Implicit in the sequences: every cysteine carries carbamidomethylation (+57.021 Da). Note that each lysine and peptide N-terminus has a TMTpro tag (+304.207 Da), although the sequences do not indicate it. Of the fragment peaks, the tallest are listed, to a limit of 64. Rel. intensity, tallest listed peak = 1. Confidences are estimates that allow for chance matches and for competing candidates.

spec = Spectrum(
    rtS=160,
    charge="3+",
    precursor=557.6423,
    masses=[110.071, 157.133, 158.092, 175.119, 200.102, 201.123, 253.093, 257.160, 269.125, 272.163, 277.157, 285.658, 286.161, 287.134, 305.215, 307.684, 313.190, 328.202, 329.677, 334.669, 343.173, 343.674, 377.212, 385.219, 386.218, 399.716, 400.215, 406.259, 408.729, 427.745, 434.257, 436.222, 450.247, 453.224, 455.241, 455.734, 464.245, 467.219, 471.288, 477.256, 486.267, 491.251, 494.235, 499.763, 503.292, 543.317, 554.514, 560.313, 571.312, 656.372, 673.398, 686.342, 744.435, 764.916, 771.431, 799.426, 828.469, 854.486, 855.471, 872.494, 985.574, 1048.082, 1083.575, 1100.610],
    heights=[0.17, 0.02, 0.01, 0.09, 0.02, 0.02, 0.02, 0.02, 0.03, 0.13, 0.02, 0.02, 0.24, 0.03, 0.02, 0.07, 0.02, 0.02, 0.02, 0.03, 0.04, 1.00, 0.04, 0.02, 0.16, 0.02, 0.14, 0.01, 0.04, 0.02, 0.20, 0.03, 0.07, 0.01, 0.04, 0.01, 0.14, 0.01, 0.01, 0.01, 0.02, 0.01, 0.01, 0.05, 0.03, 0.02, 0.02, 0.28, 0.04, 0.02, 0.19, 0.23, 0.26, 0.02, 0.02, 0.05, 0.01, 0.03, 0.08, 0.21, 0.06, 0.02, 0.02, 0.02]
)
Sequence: EHDIQALGTQVR
Assignment confidence: very high, 99%
Monoisotopic mass: 1669.9072 Da; Precursor error: -1.3 ppm; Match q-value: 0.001; Source protein: Spectrin beta chain, non-erythrocytic 1 (SPTBN1, Q01082); Residues: 1850-1861; Taxon: Homo sapiens; Observed mass: 1669.905 Da; Stretches of unproven order: T9-V11
Labelled peaks: H immonium = 110.071, y(1)-NH3+ = 158.092, y(1)+ = 175.119, int QA = 200.102, int HD = 253.093, y(2)-NH3+ = 257.160, int GTQ-H2O = 269.125, b(2)-H2O++ = 277.157, b(2)++ = 286.161, int GTQ = 287.134, tag ion = 305.215, b(3)-H2O++ = 334.669, b(3)++ = 343.674, y(3)-NH3+ = 385.219, b(4)++ = 400.215, a(1)+ = 406.259, y(8)-H2O++ = 427.745, b(1)+ = 434.257, b(5)-H2O++ = 455.241, b(5)-NH3++ = 455.734, b(5)++ = 464.245, y(4)-NH3+ = 486.267, b(6)-NH3++ = 491.251, int HDIQ = 494.235, b(6)++ = 499.763, y(4)+ = 503.292, a(2)+ = 543.317, y(5)+ = 560.313, b(2)+ = 571.312, y(6)-NH3+ = 656.372, y(6)+ = 673.398, b(3)+ = 686.342, y(7)+ = 744.435, a(4)+ = 771.431, b(4)+ = 799.426, y(8)-H2O+ = 854.486, y(8)-NH3+ = 855.471, y(8)+ = 872.494, y(9)+ = 985.574, y(10)-NH3+ = 1083.575, y(10)+ = 1100.610

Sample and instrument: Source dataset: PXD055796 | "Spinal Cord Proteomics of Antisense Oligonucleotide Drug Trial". The specimen is from Homo sapiens. Recorded for this sample: run type: fraction series; material: spinal cord tissue; extract: high-pH reversed-phase peptide fraction; fraction: 55. Digestion protease: trypsin. Fragment spectra were generated by HCD and measured on Orbitrap Astral.